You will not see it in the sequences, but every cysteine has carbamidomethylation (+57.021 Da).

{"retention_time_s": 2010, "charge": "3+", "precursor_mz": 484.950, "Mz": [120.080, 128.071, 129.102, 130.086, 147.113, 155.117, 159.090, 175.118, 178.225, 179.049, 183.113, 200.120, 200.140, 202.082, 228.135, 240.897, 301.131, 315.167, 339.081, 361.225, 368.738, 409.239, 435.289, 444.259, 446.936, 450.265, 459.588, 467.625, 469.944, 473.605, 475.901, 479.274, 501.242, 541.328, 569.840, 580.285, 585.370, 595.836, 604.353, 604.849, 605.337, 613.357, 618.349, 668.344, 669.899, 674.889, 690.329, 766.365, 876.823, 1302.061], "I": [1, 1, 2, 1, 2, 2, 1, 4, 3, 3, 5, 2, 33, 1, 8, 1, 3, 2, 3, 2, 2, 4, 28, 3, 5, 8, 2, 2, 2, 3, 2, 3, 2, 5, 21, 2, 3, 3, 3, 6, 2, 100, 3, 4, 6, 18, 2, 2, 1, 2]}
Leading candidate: NLSGPDKRPVTLR (confidence 0.99)
Modified residues: none
Theoretical neutral mass: 1451.8209 Da
Share of listed intensity explained: 70%
Bond coverage: 7 of 12
Observed mass: 1451.828 Da
Stretches of unproven order: P5-D6, K7-R8, P9-L12
Fragment annotation: {"175.118": "y1", "585.370": "y5", "435.289": "y7(2+)", "541.328": "y9(2+)", "569.840": "y10(2+)", "613.357": "y11(2+)", "409.239": "y11(3+)", "669.899": "y12(2+)", "446.936": "y12(3+)", "228.135": "b2", "315.167": "b3", "604.353": "y11-18(2+)", "604.849": "y11-17(2+)", "200.140": "a2", "479.274": "parent-17(3+)"}

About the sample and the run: Proteolytic enzyme: trypsin. Instrument: Orbitrap Fusion Lumos (fragmentation by HCD).